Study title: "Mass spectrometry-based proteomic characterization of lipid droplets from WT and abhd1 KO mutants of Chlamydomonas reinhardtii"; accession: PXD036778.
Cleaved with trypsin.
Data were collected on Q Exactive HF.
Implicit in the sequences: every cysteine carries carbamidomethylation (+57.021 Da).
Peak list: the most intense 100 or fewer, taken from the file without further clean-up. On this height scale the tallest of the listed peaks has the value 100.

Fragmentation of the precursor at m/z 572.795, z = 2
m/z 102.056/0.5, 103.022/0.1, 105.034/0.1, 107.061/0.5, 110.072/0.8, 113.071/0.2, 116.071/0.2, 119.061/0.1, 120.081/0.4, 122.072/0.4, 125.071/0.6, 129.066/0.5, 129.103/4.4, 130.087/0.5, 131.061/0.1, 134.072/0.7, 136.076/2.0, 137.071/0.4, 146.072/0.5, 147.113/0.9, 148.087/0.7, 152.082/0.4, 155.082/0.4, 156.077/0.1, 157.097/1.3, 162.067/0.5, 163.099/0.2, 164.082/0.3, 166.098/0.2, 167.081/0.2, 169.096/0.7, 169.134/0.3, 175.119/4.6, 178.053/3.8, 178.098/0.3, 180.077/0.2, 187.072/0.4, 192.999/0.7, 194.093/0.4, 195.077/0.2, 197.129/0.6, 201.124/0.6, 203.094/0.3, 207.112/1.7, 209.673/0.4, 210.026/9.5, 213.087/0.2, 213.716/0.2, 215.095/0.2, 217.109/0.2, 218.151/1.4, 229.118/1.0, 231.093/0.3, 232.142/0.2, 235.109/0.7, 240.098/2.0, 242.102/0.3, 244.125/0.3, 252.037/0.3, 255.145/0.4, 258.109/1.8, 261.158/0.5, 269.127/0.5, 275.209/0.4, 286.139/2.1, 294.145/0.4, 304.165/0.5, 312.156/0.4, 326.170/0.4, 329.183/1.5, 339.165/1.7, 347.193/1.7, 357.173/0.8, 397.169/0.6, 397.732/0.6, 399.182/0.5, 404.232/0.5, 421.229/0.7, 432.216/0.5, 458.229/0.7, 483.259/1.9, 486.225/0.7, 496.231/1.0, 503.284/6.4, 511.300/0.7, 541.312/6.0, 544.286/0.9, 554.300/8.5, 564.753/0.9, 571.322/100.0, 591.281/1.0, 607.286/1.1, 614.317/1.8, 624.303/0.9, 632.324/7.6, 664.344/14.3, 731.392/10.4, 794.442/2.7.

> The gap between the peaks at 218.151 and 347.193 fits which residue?
Subtraction gives 129.042, which matches the residue mass of glutamate (E) (129.043).

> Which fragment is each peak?
147.113 y_1, 218.151 y_2, 347.193 y_3, 503.284 y_5, 632.324 y_6, 731.392 y_7, 544.286 y_10++, 157.097 b_2, 286.139 b_3, 130.087 y_1-NH3, 201.124 y_2-NH3, 329.183 y_3-H2O, 614.317 y_6-H2O, 421.229 y_8-H2O++, 397.169 b_4-NH3, 624.303 b_6-H2O, 129.103 a_2, 102.056 imm(E)

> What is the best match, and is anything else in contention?
1. GVEQVEGVEAK, probability 0.99

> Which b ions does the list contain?
b2 and b3.

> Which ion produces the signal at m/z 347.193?
The identity of the m/z 347.193 peak is y_3: the last 3 residues (EAK), charge 1+.